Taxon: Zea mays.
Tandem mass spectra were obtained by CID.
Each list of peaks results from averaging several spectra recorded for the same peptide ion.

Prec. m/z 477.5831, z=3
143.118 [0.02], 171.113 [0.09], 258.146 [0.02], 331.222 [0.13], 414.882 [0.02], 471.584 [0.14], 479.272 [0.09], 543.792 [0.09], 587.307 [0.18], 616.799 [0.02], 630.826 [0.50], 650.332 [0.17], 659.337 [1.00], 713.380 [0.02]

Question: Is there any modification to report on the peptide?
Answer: No, none.

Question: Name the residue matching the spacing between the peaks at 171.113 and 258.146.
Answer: The distance between the peaks is 87.033, which fits the residue mass of serine (S), 87.032.

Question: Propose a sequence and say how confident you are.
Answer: LGSSEQVNVADRR (secure, 99%)

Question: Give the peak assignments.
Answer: 143.118 [a2], 171.113 [b2], 258.146 [b3], 331.222 [y2], 471.584 [p-H2O+++], 479.272 [y8++], 543.792 [y9++], 587.307 [y10++], 630.826 [y11++], 650.332 [y12-H2O++], 659.337 [y12++], 713.380 [y6-NH3]